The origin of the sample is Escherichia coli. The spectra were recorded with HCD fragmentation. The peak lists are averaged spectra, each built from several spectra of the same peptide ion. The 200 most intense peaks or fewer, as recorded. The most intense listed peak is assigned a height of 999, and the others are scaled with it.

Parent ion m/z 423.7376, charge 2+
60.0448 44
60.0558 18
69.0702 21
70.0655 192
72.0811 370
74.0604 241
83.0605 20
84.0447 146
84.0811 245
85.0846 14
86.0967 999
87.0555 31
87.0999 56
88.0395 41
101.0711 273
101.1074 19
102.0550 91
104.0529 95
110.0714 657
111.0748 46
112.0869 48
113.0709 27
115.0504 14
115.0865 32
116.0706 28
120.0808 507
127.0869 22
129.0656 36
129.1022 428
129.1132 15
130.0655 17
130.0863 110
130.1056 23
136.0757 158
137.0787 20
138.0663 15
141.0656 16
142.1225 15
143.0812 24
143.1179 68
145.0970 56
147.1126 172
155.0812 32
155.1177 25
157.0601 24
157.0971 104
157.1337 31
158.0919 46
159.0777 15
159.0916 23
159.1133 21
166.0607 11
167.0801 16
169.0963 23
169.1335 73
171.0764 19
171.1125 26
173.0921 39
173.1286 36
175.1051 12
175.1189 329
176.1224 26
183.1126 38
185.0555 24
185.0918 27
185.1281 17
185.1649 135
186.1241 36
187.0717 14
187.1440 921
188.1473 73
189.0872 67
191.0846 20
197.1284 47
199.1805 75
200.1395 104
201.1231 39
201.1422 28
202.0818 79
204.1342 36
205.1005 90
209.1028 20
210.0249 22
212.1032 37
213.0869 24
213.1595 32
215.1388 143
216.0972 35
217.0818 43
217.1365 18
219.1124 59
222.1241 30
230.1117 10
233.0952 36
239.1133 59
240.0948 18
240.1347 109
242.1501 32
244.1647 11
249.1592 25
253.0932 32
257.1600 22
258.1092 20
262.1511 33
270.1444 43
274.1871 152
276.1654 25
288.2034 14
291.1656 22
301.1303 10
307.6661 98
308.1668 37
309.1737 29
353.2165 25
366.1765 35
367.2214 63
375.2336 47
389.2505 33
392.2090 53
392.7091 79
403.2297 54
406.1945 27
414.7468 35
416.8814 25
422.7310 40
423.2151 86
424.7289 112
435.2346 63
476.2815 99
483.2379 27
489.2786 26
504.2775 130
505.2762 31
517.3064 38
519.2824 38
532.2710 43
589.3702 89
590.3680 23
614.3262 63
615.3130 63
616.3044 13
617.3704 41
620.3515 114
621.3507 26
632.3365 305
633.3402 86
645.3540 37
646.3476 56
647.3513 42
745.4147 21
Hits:
1) TLQTEVR	99%
Mods: none | Calculated mass: 845.4607 Da | Explained intensity: 42% | Backbone bonds with an ion: 6 of 6 | Protein: Bifunctional glutamine synthetase adenylyltransferase/adenylyl-removing enzyme (glnE, P30870) | Taxon: Escherichia coli | Stretches of unproven order: none
Ion assignments:
86.10: immonium L/I
187.14: a2+
72.08: immonium V
175.12: y1+
632.34: y5+
101.07: immonium Q
74.06: a1+
274.19: y2+
84.04: immonium E-H2O
215.14: b2+
504.28: y4+
307.67: y5-H2O++
102.06: immonium E
633.34: y5+ isotope
188.15: a2+ isotope
615.31: y5-NH3+
614.33: y5-H2O+
87.10: immonium L/I isotope
403.23: y3+
112.09: immonium R-NH3
197.13: b2-H2O+
158.09: y1-NH3+
308.17: y5-H2O++ isotope
505.28: y4+ isotope
176.12: y1+ isotope
257.16: y2-NH3+
745.41: y6+
129.11: immonium R